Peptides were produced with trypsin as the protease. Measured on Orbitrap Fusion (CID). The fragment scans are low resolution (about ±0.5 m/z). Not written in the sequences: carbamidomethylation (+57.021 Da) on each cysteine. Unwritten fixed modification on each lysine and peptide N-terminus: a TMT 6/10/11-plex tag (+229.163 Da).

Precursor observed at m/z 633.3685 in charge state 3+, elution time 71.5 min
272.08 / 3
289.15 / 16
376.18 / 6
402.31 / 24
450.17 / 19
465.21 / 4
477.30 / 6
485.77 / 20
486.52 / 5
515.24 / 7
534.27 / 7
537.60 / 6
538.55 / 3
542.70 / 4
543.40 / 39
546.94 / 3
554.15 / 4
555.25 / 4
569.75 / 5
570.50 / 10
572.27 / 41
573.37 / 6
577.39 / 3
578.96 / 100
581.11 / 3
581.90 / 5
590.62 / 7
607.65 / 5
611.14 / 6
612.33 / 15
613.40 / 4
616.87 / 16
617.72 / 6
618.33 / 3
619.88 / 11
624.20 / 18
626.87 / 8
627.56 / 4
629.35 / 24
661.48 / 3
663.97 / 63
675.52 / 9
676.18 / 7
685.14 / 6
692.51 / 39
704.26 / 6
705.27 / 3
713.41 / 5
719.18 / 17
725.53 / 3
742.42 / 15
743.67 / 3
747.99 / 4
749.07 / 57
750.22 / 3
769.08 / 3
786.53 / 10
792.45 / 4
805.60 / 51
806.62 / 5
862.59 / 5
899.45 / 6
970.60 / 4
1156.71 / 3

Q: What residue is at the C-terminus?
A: Arginine, i.e. R.

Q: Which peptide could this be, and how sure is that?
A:
1. LLNSELADALGGLLNR, 99%

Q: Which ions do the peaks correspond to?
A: 578.96 [b9^2] | 663.97 [b11^2] | 749.07 [b13^2] | 805.60 [b14^2] | 572.27 [y5] | 543.40 [b8^2] | 692.51 [b12^2] | 629.35 [y6] | 402.31 [y3] | 485.77 [b7^2] | 450.17 [b6^2] | 289.15 [y2] | 612.33 [y6-NH3 or y12-H2O^2] | 742.42 [y7] | 570.50 [b3] | 786.53 [b5] | 515.24 [y4] | 899.45 [b6] | 573.37 [y5 isotope] | 862.59 [b15^2] | 970.60 [b7] | 272.08 [y2-NH3] | 1156.71 [b9]

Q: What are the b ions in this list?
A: b3, b5, b6, b7, b8, b9, b11, b12, b13, b14 and b15.

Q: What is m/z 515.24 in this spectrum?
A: m/z 515.24 is due to y4, that is, the last 4 residues (LLNR), charge 1+.

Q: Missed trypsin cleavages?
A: No site was missed.